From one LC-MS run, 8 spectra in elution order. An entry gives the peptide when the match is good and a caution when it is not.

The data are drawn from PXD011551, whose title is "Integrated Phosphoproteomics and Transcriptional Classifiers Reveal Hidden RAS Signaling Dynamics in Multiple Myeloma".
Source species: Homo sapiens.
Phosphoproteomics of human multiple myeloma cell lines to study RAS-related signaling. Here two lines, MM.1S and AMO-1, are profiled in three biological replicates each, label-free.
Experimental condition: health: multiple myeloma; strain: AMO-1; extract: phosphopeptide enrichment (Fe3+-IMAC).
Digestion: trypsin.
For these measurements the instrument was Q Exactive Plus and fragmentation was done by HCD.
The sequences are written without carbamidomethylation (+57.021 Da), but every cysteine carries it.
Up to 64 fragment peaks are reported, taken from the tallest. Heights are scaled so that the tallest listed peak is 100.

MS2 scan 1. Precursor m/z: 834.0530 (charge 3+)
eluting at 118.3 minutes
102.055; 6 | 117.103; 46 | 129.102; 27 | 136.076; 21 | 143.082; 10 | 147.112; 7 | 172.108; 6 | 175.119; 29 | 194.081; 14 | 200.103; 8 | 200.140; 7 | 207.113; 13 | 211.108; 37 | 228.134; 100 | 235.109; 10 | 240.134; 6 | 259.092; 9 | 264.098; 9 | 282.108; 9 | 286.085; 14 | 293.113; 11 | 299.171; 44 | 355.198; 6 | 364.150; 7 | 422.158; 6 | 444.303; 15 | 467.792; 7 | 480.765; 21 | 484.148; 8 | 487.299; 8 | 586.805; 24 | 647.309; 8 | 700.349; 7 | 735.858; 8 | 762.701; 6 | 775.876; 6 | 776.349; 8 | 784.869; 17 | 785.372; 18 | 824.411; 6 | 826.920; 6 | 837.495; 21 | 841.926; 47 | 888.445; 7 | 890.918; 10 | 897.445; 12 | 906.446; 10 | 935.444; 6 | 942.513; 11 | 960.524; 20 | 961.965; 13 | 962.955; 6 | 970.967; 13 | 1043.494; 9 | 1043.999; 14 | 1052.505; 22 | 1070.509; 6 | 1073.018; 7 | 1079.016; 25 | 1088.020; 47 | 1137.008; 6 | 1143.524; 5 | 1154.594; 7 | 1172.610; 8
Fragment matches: imm(E) = 102.055; imm(Y) = 136.076; int QA-CO = 172.108; y1 = 175.119; int QA = 200.103; a2 = 200.140; b2-NH3 = 211.108; b2 = 228.134; int EE = 259.092; b3 = 299.171; int PSVA = 355.198; y3 = 444.303; y8++ = 480.765; y10++ = 586.805; y13-H2O++ = 700.349; y16-H2O++ = 841.926; y17-H2O++ = 906.446; y8-H2O = 942.513; y8 = 960.524; y18-H2O++ = 970.967; y20++ = 1137.008; y10-H2O = 1154.594; y10 = 1172.610
Likeliest peptide: VQAY(ph)EEPSVASSPN(deam)GKESDLRR - tentative, 55%; none of these - tentative, 45%
Neutral mass: 2499.137 Da

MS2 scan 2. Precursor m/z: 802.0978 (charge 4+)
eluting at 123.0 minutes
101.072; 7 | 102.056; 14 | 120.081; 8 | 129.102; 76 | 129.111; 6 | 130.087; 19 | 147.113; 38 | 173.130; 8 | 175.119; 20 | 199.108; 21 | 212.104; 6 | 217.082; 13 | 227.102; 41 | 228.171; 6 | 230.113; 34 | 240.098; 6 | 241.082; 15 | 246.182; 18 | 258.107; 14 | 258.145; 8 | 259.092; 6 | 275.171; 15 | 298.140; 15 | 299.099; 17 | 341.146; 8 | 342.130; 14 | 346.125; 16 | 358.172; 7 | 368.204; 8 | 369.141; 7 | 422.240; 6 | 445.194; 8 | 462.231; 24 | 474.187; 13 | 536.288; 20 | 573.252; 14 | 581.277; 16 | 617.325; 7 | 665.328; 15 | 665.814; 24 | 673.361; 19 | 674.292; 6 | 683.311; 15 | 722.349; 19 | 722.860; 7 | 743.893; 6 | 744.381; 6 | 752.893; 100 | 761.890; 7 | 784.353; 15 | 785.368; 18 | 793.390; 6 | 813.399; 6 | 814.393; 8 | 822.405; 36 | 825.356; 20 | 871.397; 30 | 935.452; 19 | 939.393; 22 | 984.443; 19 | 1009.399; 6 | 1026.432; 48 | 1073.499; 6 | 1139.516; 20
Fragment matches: imm(Q) = 101.072; imm(E) = 102.056; imm(F) = 120.081; y1-H2O = 129.102; y1-NH3 = 130.087; y1 = 147.113; b2 = 228.171; y2-NH3 = 258.145; y2 = 275.171; int DPE = 342.130; y3 = 422.240; y4 = 536.288; y5 = 665.328; b11++ = 665.814; b12-H3PO4++ = 673.361; y11++ = 683.311; b12++ = 722.349; y6 = 825.356; b15-H3PO4++ = 871.397; y7 = 939.393; b17-H3PO4++ = 984.443; y8-NH3 = 1009.399; y8 = 1026.432; y9 = 1139.516
Likeliest peptide: VKKNS(ph)VHEQEAINS(ph)DPELSNCENFQK at M+1 - firm, 98%
Share of listed intensity explained: 44%; Neutral mass: 3204.362 Da (M+1 peak)

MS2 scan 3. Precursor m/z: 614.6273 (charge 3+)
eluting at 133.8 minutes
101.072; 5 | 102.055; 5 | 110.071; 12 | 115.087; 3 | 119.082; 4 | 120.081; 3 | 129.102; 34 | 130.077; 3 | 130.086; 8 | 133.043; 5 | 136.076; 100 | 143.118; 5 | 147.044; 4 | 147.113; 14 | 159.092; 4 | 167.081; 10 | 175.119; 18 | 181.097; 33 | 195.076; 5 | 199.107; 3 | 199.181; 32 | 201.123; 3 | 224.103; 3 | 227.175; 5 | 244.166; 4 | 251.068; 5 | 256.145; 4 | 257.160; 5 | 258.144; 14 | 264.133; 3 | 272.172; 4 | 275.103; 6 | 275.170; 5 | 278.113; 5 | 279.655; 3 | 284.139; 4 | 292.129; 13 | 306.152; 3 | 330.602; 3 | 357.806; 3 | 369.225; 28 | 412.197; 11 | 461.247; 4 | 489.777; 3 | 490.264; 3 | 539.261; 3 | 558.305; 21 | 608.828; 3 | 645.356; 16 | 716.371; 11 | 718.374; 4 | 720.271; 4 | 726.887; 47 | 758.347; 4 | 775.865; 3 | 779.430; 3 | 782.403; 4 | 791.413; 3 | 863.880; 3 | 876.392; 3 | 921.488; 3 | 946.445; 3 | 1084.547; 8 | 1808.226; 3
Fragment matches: imm(Q) = 101.072; imm(E) = 102.055; y1-H2O = 129.102; y1-NH3 = 130.086; imm(C(cam)) = 133.043; y1 = 147.113; imm(W) = 159.092; a2 = 199.181; b2 = 227.175; y2-H2O = 257.160; y2-NH3 = 258.144; y2 = 275.170; y4++ = 279.655; int PWQ = 412.197; y3 = 461.247; y4 = 558.305; y6 = 716.371; y13-H3PO4++ = 758.347; y14++ = 863.880; y7 = 876.392; b8-H2O = 946.445
Likeliest peptide: LLSRS(ph)PETCASPWQK at M+2 - fair, 75%; LLS(ph)RSPETCASPWQK at M+2 - speculative, 10%; LLSRSPET(ph)CASPWQK at M+2 - speculative, 5%
Neutral mass: 1840.860 Da (M+2 peak)

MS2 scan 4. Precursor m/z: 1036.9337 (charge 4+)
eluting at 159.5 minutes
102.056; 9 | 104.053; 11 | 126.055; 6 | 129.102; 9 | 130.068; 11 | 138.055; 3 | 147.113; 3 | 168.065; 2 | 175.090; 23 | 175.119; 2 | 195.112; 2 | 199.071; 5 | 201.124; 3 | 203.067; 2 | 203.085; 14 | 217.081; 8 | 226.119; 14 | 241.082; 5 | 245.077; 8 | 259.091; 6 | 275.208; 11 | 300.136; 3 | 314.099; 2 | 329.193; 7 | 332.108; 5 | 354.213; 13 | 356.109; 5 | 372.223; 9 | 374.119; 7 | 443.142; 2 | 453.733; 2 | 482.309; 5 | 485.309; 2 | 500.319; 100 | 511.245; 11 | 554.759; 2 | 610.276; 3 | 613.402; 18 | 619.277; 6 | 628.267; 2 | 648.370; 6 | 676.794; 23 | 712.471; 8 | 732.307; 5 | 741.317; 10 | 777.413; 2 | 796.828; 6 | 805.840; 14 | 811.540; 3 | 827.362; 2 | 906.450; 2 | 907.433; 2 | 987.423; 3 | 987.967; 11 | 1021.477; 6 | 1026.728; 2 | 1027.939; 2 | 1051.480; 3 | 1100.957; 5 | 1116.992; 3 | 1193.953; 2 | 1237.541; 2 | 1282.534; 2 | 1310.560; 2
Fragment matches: imm(E) = 102.056; imm(M) = 104.053; y1-H2O = 129.102; y1 = 147.113; a2 = 175.090; int PP = 195.112; int SE-H2O = 199.071; int DS = 203.067; b2 = 203.085; int SE = 217.081; int PQ = 226.119; int EE-H2O = 241.082; int ED = 245.077; int EE = 259.091; y2 = 275.208; b3 = 300.136; int EDS-H2O = 314.099; int EDS = 332.108; int PQK = 354.213; int EED-H2O = 356.109; int EED = 374.119; y4-H2O = 482.309; y4 = 500.319; y5 = 613.402; int PPPKEV = 648.370; y6 = 712.471; y7 = 811.540; y19-H3PO4++ = 1051.480; y20-H3PO4++ = 1116.992
Likeliest peptide: MAPPPKEVEEDSEDEEMS(ph)EDEEDDSSGEEVVIPQKK at M+2 - speculative, 30%; MAPPPKEVEEDSEDEEMSEDEEDDSS(ph)GEEVVIPQKK at M+2 - speculative, 30%; MAPPPKEVEEDSEDEEMSEDEEDDS(ph)SGEEVVIPQKK at M+2 - speculative, 25%
Neutral mass: 4143.706 Da (M+2 peak)

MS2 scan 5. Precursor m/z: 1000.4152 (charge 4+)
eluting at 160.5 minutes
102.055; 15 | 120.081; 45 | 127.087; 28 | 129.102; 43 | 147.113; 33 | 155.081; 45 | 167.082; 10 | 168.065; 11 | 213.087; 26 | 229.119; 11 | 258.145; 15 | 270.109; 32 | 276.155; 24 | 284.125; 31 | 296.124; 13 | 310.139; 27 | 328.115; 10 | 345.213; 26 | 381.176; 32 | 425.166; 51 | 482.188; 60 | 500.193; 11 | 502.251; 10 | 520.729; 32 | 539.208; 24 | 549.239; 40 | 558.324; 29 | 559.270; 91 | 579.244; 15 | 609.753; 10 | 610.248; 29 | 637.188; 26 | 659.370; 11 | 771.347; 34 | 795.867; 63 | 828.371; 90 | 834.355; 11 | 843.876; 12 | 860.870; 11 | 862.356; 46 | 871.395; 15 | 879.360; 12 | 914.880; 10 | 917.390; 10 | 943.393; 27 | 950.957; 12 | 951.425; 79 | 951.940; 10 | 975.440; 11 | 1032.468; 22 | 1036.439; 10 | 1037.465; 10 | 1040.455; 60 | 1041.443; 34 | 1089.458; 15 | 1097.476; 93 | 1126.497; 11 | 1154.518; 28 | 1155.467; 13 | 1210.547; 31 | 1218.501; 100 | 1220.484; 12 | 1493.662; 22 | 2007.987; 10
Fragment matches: a1 = 102.055; int GP-CO = 127.087; y1-H2O = 129.102; y1 = 147.113; int GP = 155.081; int PD = 213.087; y2-H2O = 258.145; int DGP = 270.109; y2 = 276.155; int DAP = 284.125; int PPD = 310.139; int PDD = 328.115; int DAPP = 381.176; int PPDD = 425.166; int PPDDG = 482.188; y4 = 502.251; y10++ = 520.729; int PDGPDG = 539.208; y11++ = 549.239; y5 = 559.270; b12++ = 609.753; int PS(ph)EAGD = 637.188; y7 = 771.347; y16++ = 795.867; y8 = 828.371; b9 = 871.395; y9 = 943.393; y21++ = 1036.439; y10 = 1040.455; b11 = 1089.458; y11 = 1097.476; y12 = 1210.547; b12 = 1218.501; y15 = 1493.662
Likeliest peptide: EELRGGGGDM(ox)AEPS(ph)EAGDAPPDDGPPGELGPDGPDGPEEK at M+2 - good, 90%
Share of listed intensity explained: 69%; Neutral mass: 3997.632 Da (M+2 peak)

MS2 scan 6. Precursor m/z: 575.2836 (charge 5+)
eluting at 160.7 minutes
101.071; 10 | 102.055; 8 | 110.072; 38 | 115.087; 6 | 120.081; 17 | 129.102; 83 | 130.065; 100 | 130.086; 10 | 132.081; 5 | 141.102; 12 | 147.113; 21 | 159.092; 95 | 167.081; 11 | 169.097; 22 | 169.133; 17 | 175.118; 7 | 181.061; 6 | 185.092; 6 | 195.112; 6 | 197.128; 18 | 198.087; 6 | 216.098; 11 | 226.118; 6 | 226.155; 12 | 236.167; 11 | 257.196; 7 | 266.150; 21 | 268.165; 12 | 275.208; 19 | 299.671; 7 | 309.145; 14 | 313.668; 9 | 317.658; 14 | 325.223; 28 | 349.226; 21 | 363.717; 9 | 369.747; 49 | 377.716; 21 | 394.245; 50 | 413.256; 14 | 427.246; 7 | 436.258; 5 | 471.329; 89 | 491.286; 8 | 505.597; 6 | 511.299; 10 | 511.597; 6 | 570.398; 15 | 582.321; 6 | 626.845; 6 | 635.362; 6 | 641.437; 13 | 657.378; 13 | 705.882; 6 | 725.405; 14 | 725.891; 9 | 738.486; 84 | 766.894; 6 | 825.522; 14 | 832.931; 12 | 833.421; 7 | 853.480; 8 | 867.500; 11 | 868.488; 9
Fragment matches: imm(Q) = 101.071; y1-H2O = 129.102; y1-NH3 = 130.086; int PA-CO = 141.102; y1 = 147.113; imm(W) = 159.092; int PS-H2O = 167.081; int PA = 169.097; int PV-CO = 169.133; int PS = 185.092; int PP = 195.112; int PV = 197.128; int QS-H2O = 198.087; int QS = 216.098; b2 = 226.155; y4++ = 236.167; y2-H2O = 257.196; int PPA = 266.150; int PAV = 268.165; y2 = 275.208; int PVK = 325.223; y7++ = 369.747; b8-H3PO4++ = 377.716; b4 = 394.245; b9-H3PO4++ = 427.246; y4 = 471.329; y5 = 570.398; y6 = 641.437; b7-H3PO4 = 657.378; y7 = 738.486; y8 = 825.522
Likeliest peptide: KPPAPPS(ph)PVQSQS(ph)PSTNWSPAVPVKK at M+1 - fair, 70%; KPPAPPS(ph)PVQS(ph)QSPSTNWSPAVPVKK at M+1 - speculative, 20%; KPPAPPS(ph)PVQSQSPS(ph)TNWSPAVPVKK at M+1 - speculative, 5%
Neutral mass: 2871.382 Da (M+1 peak)

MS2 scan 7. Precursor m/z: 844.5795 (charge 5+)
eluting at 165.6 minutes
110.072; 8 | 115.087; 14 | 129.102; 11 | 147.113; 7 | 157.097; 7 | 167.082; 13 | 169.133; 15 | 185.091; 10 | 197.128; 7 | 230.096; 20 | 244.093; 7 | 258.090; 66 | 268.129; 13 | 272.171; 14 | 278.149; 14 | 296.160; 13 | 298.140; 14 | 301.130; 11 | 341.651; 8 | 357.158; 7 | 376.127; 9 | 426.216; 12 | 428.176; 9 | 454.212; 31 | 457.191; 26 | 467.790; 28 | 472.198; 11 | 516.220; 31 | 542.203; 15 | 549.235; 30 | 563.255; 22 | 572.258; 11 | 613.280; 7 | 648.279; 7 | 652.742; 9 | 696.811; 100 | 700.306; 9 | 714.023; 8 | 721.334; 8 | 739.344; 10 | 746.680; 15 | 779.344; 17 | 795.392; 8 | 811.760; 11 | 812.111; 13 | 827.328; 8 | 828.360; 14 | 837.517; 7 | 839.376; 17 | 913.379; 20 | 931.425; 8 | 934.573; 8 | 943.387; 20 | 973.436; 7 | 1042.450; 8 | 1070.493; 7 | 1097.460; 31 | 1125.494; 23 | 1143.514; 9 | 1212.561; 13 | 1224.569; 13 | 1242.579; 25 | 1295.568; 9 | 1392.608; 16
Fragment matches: imm(H) = 110.072; int PS-CO = 157.097; int PS-H2O = 167.082; int VP-CO = 169.133; int PS = 185.091; int VP = 197.128; int PC-CO = 230.096; int QD = 244.093; int PC = 258.090; y2 = 272.171; int PPT-H2O = 278.149; int PPT = 296.160; b5-H2O++ = 298.140; b2 = 301.130; b6-H2O++ = 341.651; int VPC = 357.158; int T(ph)PP = 376.127; int PSQD = 428.176; int VPCP = 454.212; y7++ = 457.191; b8++ = 472.198; b4 = 516.220; y9++ = 549.235; b10-H2O++ = 563.255; b10++ = 572.258; b5 = 613.280; y11++ = 648.279; y12++ = 696.811; b6 = 700.306; b7 = 828.360; y15++ = 839.376; y7 = 913.379; y17++ = 931.425; b8 = 943.387; y18-NH3++ = 973.436; b9 = 1042.450; y20-NH3++ = 1070.493; y9 = 1097.460; b10-H2O = 1125.494; b10 = 1143.514; y23-H3PO4++ = 1212.561; b11-H2O = 1224.569; b11 = 1242.579; y11 = 1295.568; y12 = 1392.608
Likeliest peptide: HYTNPSQDVTVPCPVPST(ph)PPTPSPSTPPTPSPSCCHPR at M+2 - tentative, 40%; HYTNPSQDVTVPCPVPSTPPT(ph)PSPSTPPTPSPSCCHPR at M+2 - speculative, 20%; HYTNPSQDVTVPCPVPS(ph)TPPTPSPSTPPTPSPSCCHPR at M+2 - speculative, 20%; none of these - speculative, 20%
Neutral mass: 4217.861 Da (M+2 peak)

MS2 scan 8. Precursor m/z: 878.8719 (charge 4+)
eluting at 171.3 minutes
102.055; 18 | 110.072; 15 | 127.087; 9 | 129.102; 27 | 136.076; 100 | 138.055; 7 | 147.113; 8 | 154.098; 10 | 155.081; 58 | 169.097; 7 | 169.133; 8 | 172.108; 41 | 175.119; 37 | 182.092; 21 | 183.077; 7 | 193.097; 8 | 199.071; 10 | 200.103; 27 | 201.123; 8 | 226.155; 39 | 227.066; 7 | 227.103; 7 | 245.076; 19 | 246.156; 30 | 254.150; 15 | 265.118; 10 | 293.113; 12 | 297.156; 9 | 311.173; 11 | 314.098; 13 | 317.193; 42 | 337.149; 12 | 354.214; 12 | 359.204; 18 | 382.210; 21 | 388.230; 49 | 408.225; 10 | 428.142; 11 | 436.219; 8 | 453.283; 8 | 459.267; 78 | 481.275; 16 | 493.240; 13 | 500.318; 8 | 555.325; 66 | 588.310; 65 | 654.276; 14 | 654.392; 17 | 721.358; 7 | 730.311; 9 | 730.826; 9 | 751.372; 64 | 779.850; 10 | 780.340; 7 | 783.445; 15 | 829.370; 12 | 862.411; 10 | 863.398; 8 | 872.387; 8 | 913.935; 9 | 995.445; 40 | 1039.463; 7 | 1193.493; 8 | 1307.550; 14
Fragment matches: imm(E) = 102.055; int PG-CO = 127.087; imm(Y) = 136.076; int PG = 155.081; int AP = 169.097; a2 = 172.108; y1 = 175.119; b2-H2O = 182.092; b2-NH3 = 183.077; b2 = 200.103; int ED-H2O = 227.066; int PE = 227.103; int ED = 245.076; y2 = 246.156; int PGV = 254.150; int EY-CO = 265.118; int EY = 293.113; b3 = 297.156; int PGVG = 311.173; y3 = 317.193; b4-NH3 = 337.149; int PGVGA = 382.210; y4 = 388.230; b5-NH3 = 436.219; y5 = 459.267; int PGVGAV = 481.275; b6-NH3 = 493.240; y6 = 588.310; y12-H3PO4++ = 654.276; y7 = 751.372; y8-H2O = 862.411; y9 = 995.445; y12-H3PO4 = 1307.550
Likeliest peptide: QAPGVGAVGGGS(ph)PEREEVGAGYNS(ph)EDEYEAAAAR at M+2 - good, 90%
Share of listed intensity explained: 68%; Neutral mass: 3511.458 Da (M+2 peak)